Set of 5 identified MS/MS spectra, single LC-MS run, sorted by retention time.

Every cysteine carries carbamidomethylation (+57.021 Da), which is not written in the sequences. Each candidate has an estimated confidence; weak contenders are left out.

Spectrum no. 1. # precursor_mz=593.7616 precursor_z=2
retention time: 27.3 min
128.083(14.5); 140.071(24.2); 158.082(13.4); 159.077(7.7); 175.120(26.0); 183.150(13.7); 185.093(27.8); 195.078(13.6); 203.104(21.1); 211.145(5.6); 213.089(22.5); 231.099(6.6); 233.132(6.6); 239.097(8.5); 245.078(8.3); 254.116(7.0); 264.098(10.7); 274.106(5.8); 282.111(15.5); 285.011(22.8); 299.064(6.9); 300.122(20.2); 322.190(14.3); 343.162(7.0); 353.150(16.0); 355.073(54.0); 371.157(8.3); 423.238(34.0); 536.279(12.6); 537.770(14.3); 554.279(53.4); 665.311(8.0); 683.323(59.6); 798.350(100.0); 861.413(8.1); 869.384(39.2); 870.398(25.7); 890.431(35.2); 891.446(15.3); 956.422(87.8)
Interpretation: ETSADEMTFR
Est. probability: 0.99
Assignments:
y1 175.120
y2 322.190
y3 423.238
y4 554.279
y5 683.323
y6 798.350
y7 869.384
y8 956.422
b2 231.099
y5-H2O 665.311
b2-H2O 213.089
b3-H2O 300.122
b4-H2O 371.157
a2 203.104
SA internal 159.077
DE internal 245.078
SAD internal 274.106

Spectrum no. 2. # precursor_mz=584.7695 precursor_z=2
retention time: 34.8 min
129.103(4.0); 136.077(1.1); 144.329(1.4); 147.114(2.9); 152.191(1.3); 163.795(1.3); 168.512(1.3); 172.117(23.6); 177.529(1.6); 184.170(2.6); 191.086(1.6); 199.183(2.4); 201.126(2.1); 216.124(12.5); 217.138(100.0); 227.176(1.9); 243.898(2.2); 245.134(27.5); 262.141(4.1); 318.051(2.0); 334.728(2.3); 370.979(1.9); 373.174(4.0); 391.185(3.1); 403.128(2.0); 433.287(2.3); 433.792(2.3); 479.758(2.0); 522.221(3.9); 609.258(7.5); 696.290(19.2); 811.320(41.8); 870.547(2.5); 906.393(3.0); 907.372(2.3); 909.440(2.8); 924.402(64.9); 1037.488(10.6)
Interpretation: MLLN(deam)SSMEDK
Est. probability: 0.99
Assignments:
y1 147.114
y2 262.141
y3 391.185
y4 522.221
y5 609.258
y6 696.290
y7 811.320
y8 924.402
y9 1037.488
b2 245.134
y1-H2O 129.103
y3-H2O 373.174
y8-H2O 906.393
y8-NH3 907.372
a2 217.138
LL-CO internal 199.183
LL internal 227.176

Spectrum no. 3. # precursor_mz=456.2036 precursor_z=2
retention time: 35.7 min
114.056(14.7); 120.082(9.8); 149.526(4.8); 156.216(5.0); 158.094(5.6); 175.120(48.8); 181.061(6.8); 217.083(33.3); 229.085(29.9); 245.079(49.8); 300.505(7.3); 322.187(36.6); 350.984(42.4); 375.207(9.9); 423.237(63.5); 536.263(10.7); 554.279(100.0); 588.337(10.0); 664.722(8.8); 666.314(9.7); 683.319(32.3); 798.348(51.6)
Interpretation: (ac)-ADEMTFR
Est. probability: 0.99
Assignments:
y1 175.120
y2 322.187
y3 423.237
y4 554.279
y5 683.319
y6 798.348
b1 114.056
b2 229.085
y1-NH3 158.094
y4-H2O 536.263
DE-CO internal 217.083
DE internal 245.079
immonium F 120.082

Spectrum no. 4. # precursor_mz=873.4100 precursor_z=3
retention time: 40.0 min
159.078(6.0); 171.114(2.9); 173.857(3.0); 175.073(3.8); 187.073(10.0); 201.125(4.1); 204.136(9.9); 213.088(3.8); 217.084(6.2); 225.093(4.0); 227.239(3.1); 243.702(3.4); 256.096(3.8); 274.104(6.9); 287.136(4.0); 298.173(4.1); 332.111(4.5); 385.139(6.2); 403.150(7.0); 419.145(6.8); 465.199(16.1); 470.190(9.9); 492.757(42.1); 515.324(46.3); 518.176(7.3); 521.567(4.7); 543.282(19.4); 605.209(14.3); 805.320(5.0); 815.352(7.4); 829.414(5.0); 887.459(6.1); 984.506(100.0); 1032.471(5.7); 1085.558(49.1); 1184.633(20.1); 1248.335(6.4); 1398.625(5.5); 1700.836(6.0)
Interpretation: DASEDSPLSSASSQ(deam)AVTPDEQPTLGK
Est. probability: 0.85
Other contenders: something unlisted, 0.15
Assignments:
y2 204.136
y5 515.324
y8 887.459
y9 984.506
y9++ 492.757
y10 1085.558
y10++ 543.282
y11 1184.633
b2 187.073
b3 274.104
b4 403.150
b5 518.176
b6 605.209
b8 815.352
y4-NH3++ 201.125
b3-H2O 256.096
b4-H2O 385.139
a2 159.078
AV internal 171.114
SS internal 175.073
PD internal 213.088
SE internal 217.084
SED internal 332.111
SEDS internal 419.145
PDEQ internal 470.190

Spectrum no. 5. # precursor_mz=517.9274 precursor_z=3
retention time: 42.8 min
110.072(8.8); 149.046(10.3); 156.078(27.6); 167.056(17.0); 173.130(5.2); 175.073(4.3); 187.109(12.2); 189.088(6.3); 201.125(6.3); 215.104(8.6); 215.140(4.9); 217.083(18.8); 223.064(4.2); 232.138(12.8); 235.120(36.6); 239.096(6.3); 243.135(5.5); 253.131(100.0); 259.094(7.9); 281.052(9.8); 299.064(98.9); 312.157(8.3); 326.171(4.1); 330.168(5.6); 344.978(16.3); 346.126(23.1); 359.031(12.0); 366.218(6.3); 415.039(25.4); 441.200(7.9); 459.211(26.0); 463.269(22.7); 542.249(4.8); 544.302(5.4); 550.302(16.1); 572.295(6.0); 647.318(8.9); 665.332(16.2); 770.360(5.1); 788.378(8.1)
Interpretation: ISEELTDVDSPLPH
Est. probability: 0.99
Assignments:
y1 156.078
y2 253.131
y3 366.218
y4 463.269
y4++ 232.138
y5 550.302
y6 665.332
b2 201.125
b3 330.168
b4 459.211
b5 572.295
b7 788.378
y2-H2O 235.120
y6-H2O 647.318
b3-H2O 312.157
b4-H2O 441.200
b7-H2O 770.360
a2 173.130
a5 544.302
DV-CO internal 187.109
SE-CO internal 189.088
DV internal 215.104
LT internal 215.140
SE internal 217.083
EL internal 243.135
EE internal 259.094
SEE internal 346.126
immonium H 110.072

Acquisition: The biological material was derived from Homo sapiens. The fragments were produced by HCD.